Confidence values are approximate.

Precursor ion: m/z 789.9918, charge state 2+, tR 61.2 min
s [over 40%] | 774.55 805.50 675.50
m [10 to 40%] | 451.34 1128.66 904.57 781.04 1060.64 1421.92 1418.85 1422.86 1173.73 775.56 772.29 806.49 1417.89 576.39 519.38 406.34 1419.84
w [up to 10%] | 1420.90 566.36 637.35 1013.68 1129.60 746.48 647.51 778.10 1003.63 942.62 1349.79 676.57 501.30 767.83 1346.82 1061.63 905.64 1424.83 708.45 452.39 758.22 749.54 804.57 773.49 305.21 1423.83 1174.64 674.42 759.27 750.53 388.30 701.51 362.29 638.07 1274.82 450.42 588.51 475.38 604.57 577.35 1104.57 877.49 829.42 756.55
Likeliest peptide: (tmtpro)-TLGVVPAADK(tmtpro)
Probability correct: 0.99
Mods: a TMTpro tag on the N-terminus and a TMTpro tag on K10; Monoisotopic mass: 1577.9638 Da; Error: +3.3 ppm; Explained intensity: 75%; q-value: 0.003; Precursor neutral mass: 1577.969 Da; Order not fixed by the main ion series: none
Assignments:
* 451.34 = y(1)
* 566.36 = y(2)
* 637.35 = y(3)
* 708.45 = y(4)
* 805.50 = y(5)
* 904.57 = y(6)
* 1003.63 = y(7)
* 1060.64 = y(8)
* 1173.73 = y(9)
* 406.34 = b(1)
* 519.38 = b(2)
* 576.39 = b(3)
* 675.50 = b(4)
* 774.55 = b(5)
* 942.62 = b(7)
* 1013.68 = b(8)
* 1128.66 = b(9)
* 501.30 = b(2)-H2O
* 756.55 = b(5)-H2O
* 647.51 = a(4)
* 746.48 = a(5)
* 781.04 = prec-H2O++
* 452.39 = y(1) M+1
* 577.35 = b(3) M+1
* 676.57 = b(4) M+1
* 775.56 = b(5) M+1
* 806.49 = y(5) M+1
* 905.64 = y(6) M+1
* 1061.63 = y(8) M+1
* 1129.60 = b(9) M+1
* 1174.64 = y(9) M+1

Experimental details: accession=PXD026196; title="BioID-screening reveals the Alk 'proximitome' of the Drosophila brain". The sample originates from Drosophila melanogaster. Recorded for this sample: material: larval brain; extract: streptavidin pull-down of biotinylated proteins. Protein digestion was performed with trypsin. Mass spectrometer Orbitrap Fusion Lumos, fragmentation CID. Low-resolution MS/MS; allow 0.5 m/z on fragment masses.